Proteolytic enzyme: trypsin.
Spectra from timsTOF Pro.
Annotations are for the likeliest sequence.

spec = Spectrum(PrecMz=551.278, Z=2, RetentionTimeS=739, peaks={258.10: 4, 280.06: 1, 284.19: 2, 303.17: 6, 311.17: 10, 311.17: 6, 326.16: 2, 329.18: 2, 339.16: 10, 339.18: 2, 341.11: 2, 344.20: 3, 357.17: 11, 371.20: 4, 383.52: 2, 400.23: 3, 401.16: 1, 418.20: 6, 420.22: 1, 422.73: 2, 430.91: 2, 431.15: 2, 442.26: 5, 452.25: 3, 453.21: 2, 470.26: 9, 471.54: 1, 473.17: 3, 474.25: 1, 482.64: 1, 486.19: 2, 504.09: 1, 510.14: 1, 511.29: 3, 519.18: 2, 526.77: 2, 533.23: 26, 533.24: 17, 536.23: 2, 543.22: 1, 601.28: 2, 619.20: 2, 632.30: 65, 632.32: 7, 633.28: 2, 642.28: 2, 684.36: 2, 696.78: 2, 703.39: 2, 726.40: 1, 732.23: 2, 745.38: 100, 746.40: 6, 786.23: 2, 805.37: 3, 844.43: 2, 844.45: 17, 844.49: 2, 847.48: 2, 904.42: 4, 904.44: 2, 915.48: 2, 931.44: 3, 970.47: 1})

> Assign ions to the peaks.
b3	258.10
int AVL	284.19
y3	303.17
a4	329.18
b4-H2O	339.16
b4	357.17
int VDDA	401.16
y4	418.20
y8++	422.73
a5	442.26
b5-H2O	452.25
b5	470.26
y5	533.24
y6	632.30
b7	684.36
y7	745.38
y8	844.45
y9	915.48

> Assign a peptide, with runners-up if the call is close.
{"EGAVLVDDAGR": "99%"}

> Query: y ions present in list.
y3, y4, y5, y6, y7, y8 and y9.

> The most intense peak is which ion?
You are looking at y7 at m/z 745.38, which corresponds to the last 7 residues (LVDDAGR), charge 1+.

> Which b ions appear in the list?
b3, b4, b5 and b7.

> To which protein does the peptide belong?
CDP-alcohol phosphatidyltransferase family protein (CA606_08135, A0A290MYL5), residues 72 to 82.